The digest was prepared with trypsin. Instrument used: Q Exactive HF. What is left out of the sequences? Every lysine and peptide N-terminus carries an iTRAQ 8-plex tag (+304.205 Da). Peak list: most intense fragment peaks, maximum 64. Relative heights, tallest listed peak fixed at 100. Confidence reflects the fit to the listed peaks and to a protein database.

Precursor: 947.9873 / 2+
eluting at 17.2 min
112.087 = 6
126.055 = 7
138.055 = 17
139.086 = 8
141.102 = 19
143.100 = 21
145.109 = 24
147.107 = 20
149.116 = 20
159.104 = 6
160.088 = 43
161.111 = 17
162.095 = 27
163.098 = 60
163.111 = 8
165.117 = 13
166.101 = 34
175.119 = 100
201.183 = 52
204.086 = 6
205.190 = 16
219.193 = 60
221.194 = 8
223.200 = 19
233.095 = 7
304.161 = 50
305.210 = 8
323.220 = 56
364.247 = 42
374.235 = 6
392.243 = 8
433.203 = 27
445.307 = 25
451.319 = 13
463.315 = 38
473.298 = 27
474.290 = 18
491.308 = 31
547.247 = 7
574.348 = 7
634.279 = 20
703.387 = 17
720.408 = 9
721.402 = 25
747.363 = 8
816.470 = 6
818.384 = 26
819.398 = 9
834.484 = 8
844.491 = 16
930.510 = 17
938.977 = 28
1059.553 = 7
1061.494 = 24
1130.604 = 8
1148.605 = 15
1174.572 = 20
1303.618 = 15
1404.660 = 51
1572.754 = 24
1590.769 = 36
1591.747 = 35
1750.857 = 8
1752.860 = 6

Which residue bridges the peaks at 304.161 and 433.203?
Peak-to-peak difference 129.042; matches glutamate (E), residue mass 129.043.

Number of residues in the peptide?
14 residues in total.

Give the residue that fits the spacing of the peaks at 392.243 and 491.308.
A gap of 99.065 fits valine (V), residue mass 99.068.

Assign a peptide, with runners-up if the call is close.
SVTELNEALSNEER (high, 99%)

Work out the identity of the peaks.
immonium R-NH3 112.087
y1 175.119
y2 304.161
cleaved tag 305.210
a1 364.247
b1 392.243
y3 433.203
a2 463.315
b2-H2O 473.298
b2 491.308
y4 547.247
b3-H2O 574.348
y5 634.279
b4-H2O 703.387
b4 721.402
y6 747.363
b5-H2O 816.470
b5 834.484
b6-H2O 930.510
parent-H2O++ 938.977
b7-H2O 1059.553
y9 1061.494
b8-H2O 1130.604
b8 1148.605
y10 1174.572
y11 1303.618
y12 1404.660

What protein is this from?
Tyrosine 3-monooxygenase/tryptophan 5-monooxygenase activation protein gamma (A0A3Q1FM47), residues 29 to 42; number of other genes with the same peptide: 1.

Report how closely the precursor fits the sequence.
The computed m/z is 947.9866; the error is therefore +0.7 ppm.

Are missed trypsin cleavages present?
No, none.